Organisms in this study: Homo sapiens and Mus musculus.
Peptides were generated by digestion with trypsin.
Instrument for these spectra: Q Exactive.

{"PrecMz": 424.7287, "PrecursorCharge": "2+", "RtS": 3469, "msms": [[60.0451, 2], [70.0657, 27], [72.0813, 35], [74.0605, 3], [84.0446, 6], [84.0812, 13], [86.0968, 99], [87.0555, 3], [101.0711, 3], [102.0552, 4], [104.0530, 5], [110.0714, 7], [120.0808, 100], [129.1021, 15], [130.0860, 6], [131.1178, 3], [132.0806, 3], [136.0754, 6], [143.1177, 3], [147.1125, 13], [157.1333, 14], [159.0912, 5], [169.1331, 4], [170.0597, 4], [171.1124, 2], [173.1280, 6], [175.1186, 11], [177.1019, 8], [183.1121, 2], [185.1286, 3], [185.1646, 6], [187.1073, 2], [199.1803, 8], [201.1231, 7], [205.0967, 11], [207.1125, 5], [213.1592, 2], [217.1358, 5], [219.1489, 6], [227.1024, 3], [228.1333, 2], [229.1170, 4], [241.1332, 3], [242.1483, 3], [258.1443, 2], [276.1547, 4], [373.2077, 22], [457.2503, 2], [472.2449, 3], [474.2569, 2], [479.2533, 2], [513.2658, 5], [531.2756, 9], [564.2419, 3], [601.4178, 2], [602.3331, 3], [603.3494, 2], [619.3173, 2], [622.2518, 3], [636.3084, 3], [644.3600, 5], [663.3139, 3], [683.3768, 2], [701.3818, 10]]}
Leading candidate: FGLGTPEK [very high, 99%]
Modifications: none; Matched intensity: 67%; Bond coverage: 7 of 7; Source protein: F-actin-uncapping protein LRRC16A (CARMIL1, Q5VZK9); Order taken from the database: none
What each peak is: immonium P = 70.07 | immonium T = 74.06 | immonium E-H2O = 84.04 | immonium K-NH3 = 84.08 | immonium L/I = 86.10 | immonium E = 102.06 | immonium F = 120.08 | y1-H2O = 129.10 | y1-NH3 = 130.09 | int(GL-CO) = 143.12 | y1 = 147.11 | int(GL) = 171.11 | a2 = 177.10 | b2 = 205.10 | int(PE) = 227.10 | int(GLG) = 228.13 | y4-NH3^2 = 229.12 | y2-H2O = 258.14 | y2 = 276.15 | y3 = 373.21 | y4 = 474.26 | y5-H2O = 513.27 | y5 = 531.28 | y6 = 644.36 | y7-H2O = 683.38 | y7 = 701.38